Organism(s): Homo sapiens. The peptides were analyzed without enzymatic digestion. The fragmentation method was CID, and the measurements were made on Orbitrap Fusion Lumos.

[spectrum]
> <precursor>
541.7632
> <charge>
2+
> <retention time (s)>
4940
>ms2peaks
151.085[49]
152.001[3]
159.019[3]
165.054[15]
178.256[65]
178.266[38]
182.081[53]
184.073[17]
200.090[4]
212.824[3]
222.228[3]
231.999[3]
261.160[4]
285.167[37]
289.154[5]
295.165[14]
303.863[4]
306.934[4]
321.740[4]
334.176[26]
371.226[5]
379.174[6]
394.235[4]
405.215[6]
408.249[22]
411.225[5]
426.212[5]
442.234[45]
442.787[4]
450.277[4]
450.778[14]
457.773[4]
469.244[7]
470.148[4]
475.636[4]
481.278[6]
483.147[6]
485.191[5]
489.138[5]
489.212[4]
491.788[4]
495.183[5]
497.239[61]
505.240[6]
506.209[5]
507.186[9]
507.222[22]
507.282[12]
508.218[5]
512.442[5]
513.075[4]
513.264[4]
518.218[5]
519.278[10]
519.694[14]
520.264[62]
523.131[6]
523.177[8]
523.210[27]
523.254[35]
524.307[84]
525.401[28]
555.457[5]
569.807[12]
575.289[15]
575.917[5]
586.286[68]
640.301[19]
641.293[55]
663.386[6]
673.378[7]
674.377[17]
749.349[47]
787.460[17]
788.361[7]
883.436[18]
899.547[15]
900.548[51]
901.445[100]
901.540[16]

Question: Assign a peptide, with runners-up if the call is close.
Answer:
1. GLYYGSFLY (confidence 99%)

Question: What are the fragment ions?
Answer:
182.081: y1
295.165: y2
334.176: b3
405.215: GSFL internal
442.234: y3
469.244: a4
497.239: b4
586.286: y5
641.293: b6
749.349: y6
788.361: b7
883.436: b8-H2O
901.445: b8

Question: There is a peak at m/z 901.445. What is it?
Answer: That's b8 at m/z 901.445, in other words the first 8 residues (GLYYGSFL), charge 1+.

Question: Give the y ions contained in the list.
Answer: y1, y2, y3, y5 and y6.

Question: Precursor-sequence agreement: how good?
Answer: The m/z should be 541.7633 in theory, so the error is -0.2 ppm.